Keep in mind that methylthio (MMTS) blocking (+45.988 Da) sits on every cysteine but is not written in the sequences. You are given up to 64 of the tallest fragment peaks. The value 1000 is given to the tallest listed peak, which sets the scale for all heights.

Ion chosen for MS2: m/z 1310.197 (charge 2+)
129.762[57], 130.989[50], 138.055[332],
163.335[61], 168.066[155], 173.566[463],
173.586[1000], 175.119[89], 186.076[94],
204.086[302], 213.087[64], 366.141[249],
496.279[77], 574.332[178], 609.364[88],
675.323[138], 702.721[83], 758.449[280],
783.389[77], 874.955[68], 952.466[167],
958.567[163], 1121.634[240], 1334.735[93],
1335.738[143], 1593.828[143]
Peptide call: ETILGLAESLEENVYSIALSLAQR - good, 90%
Modifications: none
Formula: C115H191N29O40
Matched intensity: 29%
Bonds covered: 6 of 23
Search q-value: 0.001
Stretches of unproven order: E1-E12, N13-V14, S16-I17, A18-L19, S20-Q23
Ion assignments:
129.762[57] "unknown", 130.989[50] "unknown", 138.055[332] "unknown",
163.335[61] "unknown", 168.066[155] "unknown", 173.566[463] "unknown",
173.586[1000] "unknown", 175.119[89] "y1", 186.076[94] "unknown",
204.086[302] "unknown", 213.087[64] "b2-H2O", 366.141[249] "unknown",
496.279[77] "b5-H2O", 574.332[178] "y5", 609.364[88] "b6-H2O",
675.323[138] "unknown", 702.721[83] "unknown", 758.449[280] "y7",
783.389[77] "unknown", 874.955[68] "unknown", 952.466[167] "unknown",
958.567[163] "y9", 1121.634[240] "y10", 1334.735[93] "y12",
1335.738[143] "y12 M+1", 1593.828[143] "unknown"

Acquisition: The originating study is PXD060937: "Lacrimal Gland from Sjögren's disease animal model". Taxonomy: Mus musculus. The study compares the lacrimal gland proteome of a mouse model of Sjögren's disease and aqueous-deficient dry eye with wild-type control mice. Lacrimal glands from 38-week-old male NOD-derived NOR/LtJ mice and age- and sex-matched BALB/c controls were analysed by label-free quantitative proteomics. Experimental condition: material: lacrimal gland; strain: BALB/c; health: healthy control; time: 38 weeks of age; extract: urea lysate, S-Trap tryptic digest. Protease used: trypsin. The instrument was Orbitrap Fusion ETD, and the fragmentation method was HCD.